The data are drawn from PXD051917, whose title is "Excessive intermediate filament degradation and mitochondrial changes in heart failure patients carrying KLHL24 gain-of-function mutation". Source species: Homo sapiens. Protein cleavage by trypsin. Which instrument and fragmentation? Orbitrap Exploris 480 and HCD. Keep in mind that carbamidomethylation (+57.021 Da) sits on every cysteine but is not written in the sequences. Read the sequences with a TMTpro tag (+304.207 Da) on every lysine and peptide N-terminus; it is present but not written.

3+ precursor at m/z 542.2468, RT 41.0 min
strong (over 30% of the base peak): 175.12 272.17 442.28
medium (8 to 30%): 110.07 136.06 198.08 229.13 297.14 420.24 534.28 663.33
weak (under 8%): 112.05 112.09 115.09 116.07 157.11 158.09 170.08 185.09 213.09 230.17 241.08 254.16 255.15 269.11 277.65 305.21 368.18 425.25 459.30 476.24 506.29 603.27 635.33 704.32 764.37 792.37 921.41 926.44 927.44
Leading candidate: DNEEETTDDPR [high]
Share of listed intensity explained: 54%
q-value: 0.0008
Protein match: Cell division cycle 5-like protein (CDC5L, Q99459)
Taxon: Homo sapiens
Fragment ions: imm R-NH3 = 112.09, y1-H2O = 157.11, y1-NH3 = 158.09, y1 = 175.12, internal-DP-CO = 185.09, internal-DP = 213.09, y2-H2O = 254.16, y2-NH3 = 255.15, y2 = 272.17, tag ion = 305.21, b1 = 420.24, a2 = 506.29, b2 = 534.28, y5 = 603.27, a3 = 635.33, b3 = 663.33, y6 = 704.32, a4 = 764.37, b4 = 792.37, b5 = 921.41